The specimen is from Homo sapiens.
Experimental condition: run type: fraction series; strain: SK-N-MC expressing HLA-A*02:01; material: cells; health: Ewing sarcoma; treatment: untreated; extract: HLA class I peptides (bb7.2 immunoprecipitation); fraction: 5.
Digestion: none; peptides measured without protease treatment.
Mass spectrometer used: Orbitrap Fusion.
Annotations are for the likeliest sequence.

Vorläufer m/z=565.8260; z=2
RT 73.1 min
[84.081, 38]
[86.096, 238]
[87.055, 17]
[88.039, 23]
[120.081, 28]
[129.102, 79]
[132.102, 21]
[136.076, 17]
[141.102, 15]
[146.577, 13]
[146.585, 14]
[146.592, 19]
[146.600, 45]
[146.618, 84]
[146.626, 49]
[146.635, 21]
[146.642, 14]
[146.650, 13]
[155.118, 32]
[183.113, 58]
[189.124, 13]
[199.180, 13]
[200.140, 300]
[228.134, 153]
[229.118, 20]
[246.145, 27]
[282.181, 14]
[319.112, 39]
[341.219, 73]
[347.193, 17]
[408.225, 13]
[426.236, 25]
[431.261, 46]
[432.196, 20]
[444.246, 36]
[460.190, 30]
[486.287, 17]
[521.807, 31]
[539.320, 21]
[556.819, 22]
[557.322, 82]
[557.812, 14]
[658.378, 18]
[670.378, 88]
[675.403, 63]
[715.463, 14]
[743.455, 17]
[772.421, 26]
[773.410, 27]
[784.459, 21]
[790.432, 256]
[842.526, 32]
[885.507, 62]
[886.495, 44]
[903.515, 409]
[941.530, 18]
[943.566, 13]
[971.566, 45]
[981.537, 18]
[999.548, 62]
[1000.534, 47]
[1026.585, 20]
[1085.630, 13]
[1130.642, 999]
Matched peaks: precursor 1130.642, y8 903.515, a2 200.140, y7 790.432, L/I immonium 86.096, b2 228.134, b3 341.219, y6 675.403, y8-H2O 885.507, b9 999.548, y8-NH3 886.495, K-NH3 immonium 84.081, LDSK internal 444.246, y7-NH3 773.410, y7-H2O 772.421, D immonium 88.039, precursor-H2O++ 556.819, y1 132.102, b7 784.459, LD internal 229.118, y6-NH3 658.378, b9-H2O 981.537, a1 87.055, y3 347.193
Top candidate: NLLDSKINTL
Probability: 95%
Elemental formula: C49H87N13O17
Theoretical neutral mass: 1129.6343 Da
Precursor error: +2.8 ppm
Share of listed intensity explained: 71%
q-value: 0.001
Protein: Neurofibromin (NF1, P21359)
Residues: 2659-2668
Organism: Homo sapiens
Neutral mass: 1129.637 Da